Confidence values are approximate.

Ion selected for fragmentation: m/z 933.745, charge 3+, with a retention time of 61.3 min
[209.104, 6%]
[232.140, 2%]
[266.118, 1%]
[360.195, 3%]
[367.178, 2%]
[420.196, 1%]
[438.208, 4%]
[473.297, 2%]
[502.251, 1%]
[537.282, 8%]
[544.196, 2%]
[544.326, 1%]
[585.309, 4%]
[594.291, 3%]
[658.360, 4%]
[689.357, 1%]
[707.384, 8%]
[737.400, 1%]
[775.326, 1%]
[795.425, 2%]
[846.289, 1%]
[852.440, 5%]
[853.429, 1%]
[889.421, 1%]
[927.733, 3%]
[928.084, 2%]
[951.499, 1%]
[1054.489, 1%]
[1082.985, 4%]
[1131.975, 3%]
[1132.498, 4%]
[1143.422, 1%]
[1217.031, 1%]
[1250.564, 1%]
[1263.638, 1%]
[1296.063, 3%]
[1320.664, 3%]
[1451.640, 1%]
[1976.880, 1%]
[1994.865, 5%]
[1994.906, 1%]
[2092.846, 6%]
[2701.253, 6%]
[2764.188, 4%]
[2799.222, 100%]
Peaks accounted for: 232.140 = y2, 360.195 = y4, 544.326 = y6, 658.360 = y7, 795.425 = y8, 852.440 = y9, 951.499 = y10, 775.326 = y15^2, 2092.846 = y20, 1131.975 = y22^2, 1217.031 = y24^2, 1296.063 = y26^2, 209.104 = b2, 367.178 = b4, 438.208 = b5, 537.282 = b6, 594.291 = b7, 707.384 = b8, 1250.564 = b13, 1263.638 = y13-98, 1320.664 = y14-98, 1994.865 = y20-98, 1054.489 = y21-98^2, 1082.985 = y22-98^2, 420.196 = b5-18, 927.733 = precursor-18^3, 928.084 = precursor-17^3, 2799.222 = precursor
Top hit: AHGTAVGLPSEDDMGNS[+79.9663]EVGHNALGAGR, 0.99
Chemical formula: C110H176N37O45PS
Monoisotopic mass: 2798.2079 Da
Intensity explained: 84%
Measured neutral mass: 2798.213 Da

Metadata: Sample origin: Arabidopsis thaliana. Proteolytic enzyme: trypsin. MS used: TripleTOF 5600.